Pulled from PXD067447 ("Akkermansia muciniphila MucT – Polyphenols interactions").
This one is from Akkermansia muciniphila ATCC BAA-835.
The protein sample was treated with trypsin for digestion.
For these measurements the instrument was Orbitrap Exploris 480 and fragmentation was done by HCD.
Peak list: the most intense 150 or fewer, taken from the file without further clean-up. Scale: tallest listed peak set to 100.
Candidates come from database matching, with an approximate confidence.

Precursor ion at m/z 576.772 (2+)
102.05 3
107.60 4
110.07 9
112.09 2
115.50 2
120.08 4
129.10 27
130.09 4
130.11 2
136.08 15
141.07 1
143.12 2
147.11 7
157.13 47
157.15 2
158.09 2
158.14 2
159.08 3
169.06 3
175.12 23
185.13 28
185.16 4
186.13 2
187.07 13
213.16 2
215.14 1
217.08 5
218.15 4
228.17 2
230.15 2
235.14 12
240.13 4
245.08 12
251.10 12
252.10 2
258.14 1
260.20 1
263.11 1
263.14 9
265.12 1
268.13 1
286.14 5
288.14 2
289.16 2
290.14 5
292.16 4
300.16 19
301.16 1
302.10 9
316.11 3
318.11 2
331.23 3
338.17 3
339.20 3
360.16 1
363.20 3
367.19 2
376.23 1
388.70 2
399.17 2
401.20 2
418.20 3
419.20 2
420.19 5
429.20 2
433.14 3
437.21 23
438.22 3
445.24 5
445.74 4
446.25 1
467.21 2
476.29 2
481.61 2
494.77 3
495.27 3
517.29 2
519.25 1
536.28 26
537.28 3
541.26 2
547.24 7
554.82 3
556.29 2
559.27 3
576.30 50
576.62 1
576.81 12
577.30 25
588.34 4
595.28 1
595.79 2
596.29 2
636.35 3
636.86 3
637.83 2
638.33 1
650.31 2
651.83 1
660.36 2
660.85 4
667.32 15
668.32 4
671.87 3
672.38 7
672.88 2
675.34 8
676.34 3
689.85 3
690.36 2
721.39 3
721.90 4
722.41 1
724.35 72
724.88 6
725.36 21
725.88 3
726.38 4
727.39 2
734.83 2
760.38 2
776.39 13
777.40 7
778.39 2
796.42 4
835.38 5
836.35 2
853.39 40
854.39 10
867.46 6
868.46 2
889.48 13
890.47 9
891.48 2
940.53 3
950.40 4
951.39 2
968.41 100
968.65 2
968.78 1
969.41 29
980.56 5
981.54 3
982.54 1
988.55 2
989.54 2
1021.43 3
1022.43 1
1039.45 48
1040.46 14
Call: LADEGMVFDR
Posterior probability: 0.99
Modified residues: none
Elemental formula: C49H77N13O17S
Theoretical neutral mass: 1151.5281 Da
Intensity explained: 55%
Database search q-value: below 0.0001
From protein: Sulfatase (Amuc_1033, B2UQX4)
Protein positions: 64-73
Precursor neutral mass: 1151.529 Da
Explained peaks:
y(1)	175.12
y(2)	290.14
y(3)	437.21
y(4)	536.28
y(5)	667.32
y(6)	724.35
y(7)	853.39
y(8)	968.41
y(9)	1039.45
b(2)	185.13
b(3)	300.16
b(4)	429.20
y(1)-NH3	158.09
y(3)-H2O	419.20
y(3)-NH3	420.19
y(4)-NH3	519.25
y(7)-H2O	835.38
y(7)-NH3	836.35
y(8)-H2O	950.40
y(8)-NH3	951.39
y(9)-H2O	1021.43
a(2)	157.13
internal-AD-CO	159.08
internal-AD	187.07
internal-DE-CO	217.08
internal-DE	245.08
internal-GMV	288.14
internal-DEG	302.10
internal-EGM	318.11
internal-DEGM	433.14
E immonium	102.05
R-NH3 immonium	112.09
F immonium	120.08
a(2) isotope	158.14
b(2) isotope	186.13
b(3) isotope	301.16
y(5) isotope	668.32
y(7) isotope	854.39
y(8) isotope	969.41
y(9)-H2O isotope	1022.43
y(9) isotope	1040.46